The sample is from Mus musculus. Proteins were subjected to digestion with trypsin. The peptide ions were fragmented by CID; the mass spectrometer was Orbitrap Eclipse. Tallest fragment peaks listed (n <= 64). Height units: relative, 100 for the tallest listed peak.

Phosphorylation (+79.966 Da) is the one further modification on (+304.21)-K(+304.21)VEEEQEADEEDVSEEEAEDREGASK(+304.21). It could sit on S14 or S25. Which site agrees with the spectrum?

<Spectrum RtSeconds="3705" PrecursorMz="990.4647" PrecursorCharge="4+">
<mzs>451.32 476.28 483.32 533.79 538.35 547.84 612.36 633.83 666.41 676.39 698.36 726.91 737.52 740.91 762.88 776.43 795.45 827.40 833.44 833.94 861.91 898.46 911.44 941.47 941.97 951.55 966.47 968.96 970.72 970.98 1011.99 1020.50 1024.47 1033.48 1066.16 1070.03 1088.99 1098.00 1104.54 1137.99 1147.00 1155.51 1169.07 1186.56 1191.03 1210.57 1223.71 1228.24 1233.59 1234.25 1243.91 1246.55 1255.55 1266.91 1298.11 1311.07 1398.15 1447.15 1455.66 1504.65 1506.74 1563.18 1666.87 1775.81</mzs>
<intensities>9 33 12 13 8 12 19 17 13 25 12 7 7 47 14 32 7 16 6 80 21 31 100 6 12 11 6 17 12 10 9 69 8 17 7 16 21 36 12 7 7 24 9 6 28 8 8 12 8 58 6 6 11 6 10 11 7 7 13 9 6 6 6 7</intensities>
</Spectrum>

The evidence from y6^2+ at 476.28, y9^2+ at 633.83 and y12^2+ at 827.40 fits S14 and not S25. Result: site S14, (+304.21)-K(+304.21)VEEEQEADEEDVS(+79.97)EEEAEDREGASK(+304.21).

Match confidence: 99%
Assigned peaks:
451.32,y1
476.28,y6^2+
483.32,b3^2+
533.79,y7^2+
538.35,y2
547.84,b4^2+
612.36,b5^2+
633.83,y9^2+
666.41,y4
676.39,b6^2+
698.36,y10^2+
737.52,b1
740.91,b7^2+
762.88,y11^2+
776.43,b8^2+
795.45,y5
827.40,y12^2+
833.94,b9^2+
861.91,y13-98^2+
898.46,b10^2+
911.44,y14-98^2+
951.55,y6
968.96,y15-98^2+
1011.99,b12-17^2+
1020.50,b12^2+
1033.48,y16-98^2+
1070.03,b13^2+
1098.00,y17-98^2+
1104.54,b14-98^2+
1137.99,y17-18^2+
1155.51,y18-98^2+
1169.07,b15-98^2+
1191.03,y19-98^2+
1223.71,b5
1233.59,b16-98^2+
1255.55,y20-98^2+
1298.11,b17-98^2+
1398.15,b19-98^2+
1455.66,b20-98^2+
1504.65,b20^2+
1506.74,y11-18
1666.87,b9